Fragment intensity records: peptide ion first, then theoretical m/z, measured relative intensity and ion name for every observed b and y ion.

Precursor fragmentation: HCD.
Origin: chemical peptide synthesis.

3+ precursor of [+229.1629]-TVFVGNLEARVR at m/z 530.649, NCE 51
175.119 / 48 [y1]
251.166 / 13 [y4++]
274.187 / 17 [y2]
331.218 / 75 [b1]
372.230 / 2 [y6++]
430.286 / 100 [b2]
501.326 / 5 [y4]
577.355 / 61 [b3]
630.368 / 4 [y5]
676.423 / 9 [b4]
733.445 / 13 [b5]
847.488 / 5 [b6]
857.495 / 3 [y7]
914.517 / 3 [y8]
1013.585 / 3 [y9]

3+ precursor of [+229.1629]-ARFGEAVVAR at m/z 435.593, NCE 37
175.119 / 100 [y1]
229.158 / 22 [b2++]
246.156 / 26 [y2]
301.207 / 13 [b1]
331.203 / 4 [b4++]
345.224 / 55 [y3]
395.724 / 43 [b5++]
431.243 / 66 [b6++]
444.293 / 49 [y4]
480.777 / 74 [b7++]
515.330 / 73 [y5]
530.311 / 28 [b8++]
565.830 / 13 [b9++]
644.373 / 76 [y6]
701.394 / 49 [y7]
790.441 / 16 [b5]
848.462 / 41 [y8]
861.478 / 32 [b6]
960.546 / 22 [b7]

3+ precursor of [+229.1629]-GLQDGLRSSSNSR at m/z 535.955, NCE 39
175.119 / 16 [y1]
262.151 / 3 [y2]
287.192 / 6 [b1]
376.194 / 2 [y3]
397.199 / 1 [y7++]
400.276 / 13 [b2]
453.741 / 1 [y8++]
463.226 / 5 [y4]
482.252 / 100 [y9++]
485.288 / 4 [b7++]
528.334 / 10 [b3]
528.804 / 1 [b8++]
539.765 / 1 [y10++]
550.258 / 8 [y5]
603.795 / 1 [y11++]
615.836 / 4 [b10++]
637.290 / 21 [y6]
643.361 / 44 [b4]
660.337 / 1 [y12++]
672.857 / 7 [b11++]
700.383 / 13 [b5]
716.373 / 9 [b12++]
813.467 / 2 [b6]

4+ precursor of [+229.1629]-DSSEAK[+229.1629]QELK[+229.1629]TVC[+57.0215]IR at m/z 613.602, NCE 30
175.119 / 64 [y1]
345.197 / 36 [b1]
538.803 / 29 [b6++]
559.849 / 43 [y7++]
578.355 / 14 [y10+++]
602.019 / 100 [b10+++]
624.371 / 7 [y8++]
635.701 / 29 [b11+++]
648.304 / 21 [b4]
667.354 / 36 [b8++]
668.724 / 29 [b12+++]
688.400 / 7 [y9++]
703.070 / 29 [y14+++]
722.068 / 36 [b13+++]
759.762 / 43 [b14+++]

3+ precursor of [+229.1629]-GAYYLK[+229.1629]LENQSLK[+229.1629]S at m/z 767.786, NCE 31
287.192 / 9 [b1]
358.229 / 18 [b2]
463.308 / 27 [y2]
521.292 / 18 [b3]
576.392 / 18 [y3]
577.852 / 55 [b6++]
634.394 / 55 [b7++]
663.424 / 45 [y4]
684.355 / 18 [b4]
698.916 / 100 [b8++]
752.959 / 36 [y9++]
755.937 / 45 [b9++]
791.482 / 18 [y5]
797.440 / 9 [b5]
809.501 / 18 [y10++]
819.966 / 36 [b10++]
863.482 / 27 [b11++]
891.032 / 18 [y11++]
905.525 / 36 [y6]
920.024 / 18 [b12++]
972.564 / 18 [y12++]
1008.083 / 9 [y13++]
1034.568 / 18 [y7]
1147.652 / 9 [y8]

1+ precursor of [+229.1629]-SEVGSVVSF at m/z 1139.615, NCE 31
253.118 / 2 [y2]
317.202 / 10 [b1]
446.245 / 57 [b2]
545.313 / 41 [b3]
602.335 / 33 [b4]
689.367 / 99 [b5]
788.435 / 100 [b6]
887.504 / 74 [b7]
974.536 / 27 [b8]

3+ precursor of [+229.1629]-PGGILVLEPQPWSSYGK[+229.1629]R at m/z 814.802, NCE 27
175.119 / 7 [y1]
384.244 / 7 [b2]
441.266 / 3 [b3]
463.766 / 3 [y6++]
554.350 / 10 [b4]
589.398 / 1 [y3]
605.333 / 29 [y8++]
667.434 / 11 [b5]
717.888 / 100 [y10++]
766.502 / 21 [b6]
782.409 / 7 [y11++]
838.952 / 13 [y12++]
879.586 / 10 [b7]
888.486 / 7 [y13++]
926.526 / 4 [y6]
945.028 / 10 [y14++]
1008.629 / 37 [b8]
1058.591 / 3 [y17++]
1134.643 / 3 [b17++]
1209.658 / 11 [y8]
1233.740 / 4 [b10]
1434.769 / 7 [y10]

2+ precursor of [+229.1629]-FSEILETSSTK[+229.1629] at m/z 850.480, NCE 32
376.276 / 48 [y1]
377.239 / 58 [b1]
464.271 / 26 [b2]
477.323 / 27 [y2]
564.355 / 29 [y3]
593.313 / 100 [b3]
651.387 / 41 [y4]
706.397 / 79 [b4]
752.435 / 69 [y5]
819.481 / 61 [b5]
881.478 / 58 [y6]
948.524 / 53 [b6]
994.562 / 64 [y7]
1049.572 / 20 [b7]
1107.646 / 30 [y8]
1136.604 / 10 [b8]
1223.636 / 6 [b9]
1236.688 / 11 [y9]
1323.720 / 34 [y10]

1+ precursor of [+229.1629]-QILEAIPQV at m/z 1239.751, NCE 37
246.145 / 1 [y2]
343.198 / 6 [y3]
358.229 / 50 [b1]
471.313 / 40 [b2]
584.397 / 31 [b3]
713.440 / 100 [b4]
784.477 / 69 [b5]
897.561 / 7 [b6]

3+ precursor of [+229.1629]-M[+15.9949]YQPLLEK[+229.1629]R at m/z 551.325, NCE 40
175.119 / 63 [y1]
266.692 / 100 [y2++]
331.213 / 5 [y3++]
377.206 / 15 [b1]
387.755 / 7 [y4++]
444.297 / 2 [y5++]
492.824 / 50 [y6++]
532.377 / 17 [y2]
540.269 / 14 [b2]
556.853 / 12 [y7++]
638.385 / 46 [y8++]
661.419 / 11 [y3]
668.328 / 24 [b3]
774.503 / 15 [y4]
878.464 / 3 [b5]
887.588 / 10 [y5]
984.640 / 80 [y6]
1112.699 / 5 [y7]

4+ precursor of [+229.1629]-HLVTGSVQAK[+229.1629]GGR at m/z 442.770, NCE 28
175.119 / 12 [y1]
184.118 / 14 [b1++]
240.660 / 7 [b2++]
289.162 / 3 [y3]
290.194 / 4 [b3++]
323.714 / 3 [y4++]
340.718 / 2 [b4++]
359.232 / 12 [y5++]
367.229 / 87 [b1]
369.229 / 3 [b5++]
423.261 / 21 [y6++]
472.796 / 12 [y7++]
480.313 / 58 [b2]
516.312 / 15 [y8++]
544.822 / 50 [y9++]
579.382 / 10 [b3]
595.346 / 100 [y10++]
644.880 / 11 [y11++]
680.429 / 1 [b4]
701.422 / 2 [y12++]
717.457 / 2 [y5]
737.451 / 1 [b5]
824.483 / 2 [b6]
845.515 / 2 [y6]